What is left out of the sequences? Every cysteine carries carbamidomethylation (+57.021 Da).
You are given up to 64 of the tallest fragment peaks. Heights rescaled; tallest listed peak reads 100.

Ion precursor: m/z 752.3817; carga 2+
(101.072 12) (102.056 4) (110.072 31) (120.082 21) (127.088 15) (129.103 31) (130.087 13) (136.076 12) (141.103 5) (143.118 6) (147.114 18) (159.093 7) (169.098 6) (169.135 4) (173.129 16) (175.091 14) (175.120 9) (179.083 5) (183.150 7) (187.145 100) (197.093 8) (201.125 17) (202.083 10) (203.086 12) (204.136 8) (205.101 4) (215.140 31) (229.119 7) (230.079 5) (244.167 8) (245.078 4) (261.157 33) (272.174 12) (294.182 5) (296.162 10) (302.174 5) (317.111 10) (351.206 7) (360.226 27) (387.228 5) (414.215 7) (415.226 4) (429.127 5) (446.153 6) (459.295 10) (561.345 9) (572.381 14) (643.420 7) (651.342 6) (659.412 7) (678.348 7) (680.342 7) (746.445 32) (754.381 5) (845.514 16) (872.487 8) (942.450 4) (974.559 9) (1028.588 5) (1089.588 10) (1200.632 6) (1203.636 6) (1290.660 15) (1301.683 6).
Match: AMTGDGVNDAPSLKK - very likely
Modified residues: none; Precursor error: +6.0 ppm; Intensity explained: 18%; Bond coverage: 7 of 14; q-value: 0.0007; Neutral mass: 1502.749 Da; Specificity: one end was not made by the enzyme; Residues whose order the peaks leave open: A1-M2, G4-D5, G6-V7, N8-D9, P11-K14
Fragment matches:
129.103 y1-H2O+
130.087 y1-NH3+
147.114 y1+
175.091 a2+
203.086 b2+
572.381 y5+
643.420 y6+
651.342 y13++
872.487 y8+
1028.588 y10+
1200.632 y12+
1301.683 y13+

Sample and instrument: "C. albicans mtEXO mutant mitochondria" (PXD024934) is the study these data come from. Sample source (organism): Candida albicans. Sample conditions: material: isolated mitochondria; extract: FASP trypsin digest. Protease for the digest: trypsin. Fragmentation by HCD; spectra measured on LTQ Orbitrap Elite.